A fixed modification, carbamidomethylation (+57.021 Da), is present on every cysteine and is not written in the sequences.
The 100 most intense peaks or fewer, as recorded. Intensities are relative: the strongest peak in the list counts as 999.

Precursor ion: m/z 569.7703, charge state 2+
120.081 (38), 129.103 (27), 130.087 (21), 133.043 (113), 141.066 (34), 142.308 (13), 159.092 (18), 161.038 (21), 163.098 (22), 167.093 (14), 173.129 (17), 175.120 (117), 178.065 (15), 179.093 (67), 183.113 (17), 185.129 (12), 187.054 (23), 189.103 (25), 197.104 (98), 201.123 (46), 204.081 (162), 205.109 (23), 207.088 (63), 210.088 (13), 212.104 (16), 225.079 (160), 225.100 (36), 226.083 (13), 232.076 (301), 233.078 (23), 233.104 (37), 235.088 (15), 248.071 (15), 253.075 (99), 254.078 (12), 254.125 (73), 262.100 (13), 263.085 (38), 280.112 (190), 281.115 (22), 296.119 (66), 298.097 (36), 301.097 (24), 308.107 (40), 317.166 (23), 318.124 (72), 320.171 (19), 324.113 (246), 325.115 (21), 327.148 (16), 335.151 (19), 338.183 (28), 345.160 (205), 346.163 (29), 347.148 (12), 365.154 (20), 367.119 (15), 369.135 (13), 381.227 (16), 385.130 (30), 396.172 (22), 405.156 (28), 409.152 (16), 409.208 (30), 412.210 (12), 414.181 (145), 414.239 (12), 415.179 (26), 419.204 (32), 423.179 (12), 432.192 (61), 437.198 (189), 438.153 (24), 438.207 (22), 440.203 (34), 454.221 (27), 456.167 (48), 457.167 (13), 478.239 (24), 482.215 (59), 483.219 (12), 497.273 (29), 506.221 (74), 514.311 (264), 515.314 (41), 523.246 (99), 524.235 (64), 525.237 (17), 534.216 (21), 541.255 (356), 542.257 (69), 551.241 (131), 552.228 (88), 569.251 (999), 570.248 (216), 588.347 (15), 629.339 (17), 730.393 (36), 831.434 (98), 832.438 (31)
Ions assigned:
120.08 → imm(F)
133.04 → a(1)
175.12 → y(1)
280.11 → a(2)
281.12 → a(2) 13C
308.11 → b(2)
409.15 → b(3)
514.31 → y(4)
515.31 → y(4) 13C
629.34 → y(5)
730.39 → y(6)
831.43 → y(7)
832.44 → y(7) 13C
Best hit: CFTTDPNKR (tentative, 60%)
Measured neutral mass: 1137.526 Da

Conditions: Species sampled: Homo sapiens. Recorded for this sample: material: serum; clinical group: HLA-conferred type 1 diabetes risk; time: time of delivery. Protein cleavage by trypsin. Mass spectrometer Q Exactive HF, fragmentation HCD.